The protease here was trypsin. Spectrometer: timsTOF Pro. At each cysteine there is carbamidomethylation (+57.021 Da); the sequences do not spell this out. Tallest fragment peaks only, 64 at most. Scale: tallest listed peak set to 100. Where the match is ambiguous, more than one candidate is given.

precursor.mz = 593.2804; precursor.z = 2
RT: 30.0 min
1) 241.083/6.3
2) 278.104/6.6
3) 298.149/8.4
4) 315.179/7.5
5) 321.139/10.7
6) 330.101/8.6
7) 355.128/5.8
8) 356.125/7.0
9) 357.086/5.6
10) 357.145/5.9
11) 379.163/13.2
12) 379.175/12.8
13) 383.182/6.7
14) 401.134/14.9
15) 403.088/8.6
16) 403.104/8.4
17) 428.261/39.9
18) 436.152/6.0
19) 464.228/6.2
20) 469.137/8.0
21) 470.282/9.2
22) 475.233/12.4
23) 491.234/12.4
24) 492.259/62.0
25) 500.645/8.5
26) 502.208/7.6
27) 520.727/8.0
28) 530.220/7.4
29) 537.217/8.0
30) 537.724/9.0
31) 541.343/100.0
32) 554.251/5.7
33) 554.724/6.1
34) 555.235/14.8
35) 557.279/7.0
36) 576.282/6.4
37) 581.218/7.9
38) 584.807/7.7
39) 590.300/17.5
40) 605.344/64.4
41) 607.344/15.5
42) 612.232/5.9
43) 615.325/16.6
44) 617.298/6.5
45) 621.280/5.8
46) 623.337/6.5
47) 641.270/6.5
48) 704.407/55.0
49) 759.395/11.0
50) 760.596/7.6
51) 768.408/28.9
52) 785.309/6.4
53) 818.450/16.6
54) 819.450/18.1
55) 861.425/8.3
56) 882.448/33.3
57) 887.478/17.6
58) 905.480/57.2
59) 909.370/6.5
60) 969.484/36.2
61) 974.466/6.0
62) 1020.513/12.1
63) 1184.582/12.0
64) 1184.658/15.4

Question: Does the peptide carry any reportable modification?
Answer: Yes, as follows: oxidation on M8.

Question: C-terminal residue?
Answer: Arginine, written R.

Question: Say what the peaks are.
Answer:
379.175,y3
492.259,y4
605.344,y5
768.408,y6
882.448,y7
969.484,y8
581.218,b5
315.179,y3-64
428.261,y4-64
475.233,y4-17
541.343,y5-64
704.407,y6-64
818.450,y7-64
905.480,y8-64
1020.513,y9-64
401.134,b4-17

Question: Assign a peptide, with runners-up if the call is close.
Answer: TDSNYLIM(+15.99)GR - 0.99

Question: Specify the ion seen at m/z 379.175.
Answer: m/z: 379.175 | Ion: y3 | Description: the last 3 residues (MGR), charge 1+